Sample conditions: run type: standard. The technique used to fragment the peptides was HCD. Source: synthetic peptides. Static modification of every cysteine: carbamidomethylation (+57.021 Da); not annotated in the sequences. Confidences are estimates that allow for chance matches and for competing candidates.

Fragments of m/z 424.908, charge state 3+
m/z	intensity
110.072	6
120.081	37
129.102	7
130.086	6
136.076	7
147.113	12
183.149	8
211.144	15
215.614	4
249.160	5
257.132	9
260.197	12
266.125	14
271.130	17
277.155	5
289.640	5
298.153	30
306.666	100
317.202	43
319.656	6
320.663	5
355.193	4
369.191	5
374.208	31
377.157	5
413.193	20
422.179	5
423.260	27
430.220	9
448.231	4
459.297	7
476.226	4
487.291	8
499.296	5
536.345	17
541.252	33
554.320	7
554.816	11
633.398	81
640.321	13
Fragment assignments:
m/z 633.398: y5
m/z 317.202: y5^2
m/z 120.081: imm(F)
m/z 541.252: b4
m/z 374.208: int PLY
m/z 423.260: y3
m/z 413.193: b3
m/z 271.130: b4^2
m/z 536.345: y4
m/z 211.144: int PL
m/z 266.125: int QH
m/z 640.321: b5
m/z 147.113: y1
m/z 260.197: y2
m/z 554.816: y9-NH3^2
m/z 487.291: int PLYL
m/z 183.149: int PL-CO
m/z 136.076: imm(Y)
m/z 129.102: y1-H2O
m/z 130.086: y1-NH3
m/z 110.072: imm(H)
m/z 277.155: int LY
m/z 249.160: int LY-CO
m/z 320.663: b5^2
m/z 499.296: y8^2
m/z 369.191: b6^2
Match: FQHQVPLYLK - near certain
Molecular formula: C62H93N15O14
Intensity explained: 70%
Bonds covered: 8 of 9